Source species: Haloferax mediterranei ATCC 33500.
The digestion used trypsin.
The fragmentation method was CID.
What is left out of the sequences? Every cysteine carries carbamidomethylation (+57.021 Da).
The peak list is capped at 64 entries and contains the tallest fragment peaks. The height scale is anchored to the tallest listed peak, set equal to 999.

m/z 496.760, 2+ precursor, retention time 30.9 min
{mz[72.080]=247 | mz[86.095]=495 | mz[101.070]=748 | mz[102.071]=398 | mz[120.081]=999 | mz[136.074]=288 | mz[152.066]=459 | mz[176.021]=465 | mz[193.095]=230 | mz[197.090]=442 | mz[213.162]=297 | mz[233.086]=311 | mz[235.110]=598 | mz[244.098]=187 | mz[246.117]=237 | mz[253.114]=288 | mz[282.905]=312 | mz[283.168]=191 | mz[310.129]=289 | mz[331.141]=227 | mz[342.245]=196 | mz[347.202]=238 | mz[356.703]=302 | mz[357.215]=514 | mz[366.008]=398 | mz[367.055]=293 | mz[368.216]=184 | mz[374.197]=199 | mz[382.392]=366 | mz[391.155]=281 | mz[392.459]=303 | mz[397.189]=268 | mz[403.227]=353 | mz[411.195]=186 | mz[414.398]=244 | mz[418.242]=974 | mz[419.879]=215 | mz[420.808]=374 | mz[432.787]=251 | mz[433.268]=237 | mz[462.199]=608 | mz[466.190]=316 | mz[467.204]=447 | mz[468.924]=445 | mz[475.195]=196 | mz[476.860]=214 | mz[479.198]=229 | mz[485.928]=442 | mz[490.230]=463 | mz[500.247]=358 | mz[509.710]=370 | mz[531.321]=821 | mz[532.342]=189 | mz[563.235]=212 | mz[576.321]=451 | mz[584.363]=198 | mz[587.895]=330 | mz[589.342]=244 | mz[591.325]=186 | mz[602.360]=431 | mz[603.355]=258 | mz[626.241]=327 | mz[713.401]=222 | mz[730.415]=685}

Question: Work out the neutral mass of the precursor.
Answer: Neutral mass = 2 × (m/z − 1.00728) = 991.505 Da.

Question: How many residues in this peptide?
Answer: Residue count: 9.

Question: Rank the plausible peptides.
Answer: FDQALATAR 0.99

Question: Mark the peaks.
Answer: [(347.202, "y3"), (418.242, "y4"), (531.321, "y5"), (602.360, "y6"), (730.415, "y7"), (391.155, "b3"), (462.199, "b4"), (713.401, "y7-17"), (356.703, "y7-18^2+"), (235.110, "a2"), (357.215, "internal ALAT"), (86.095, "immonium L/I"), (101.070, "immonium Q"), (120.081, "immonium F")]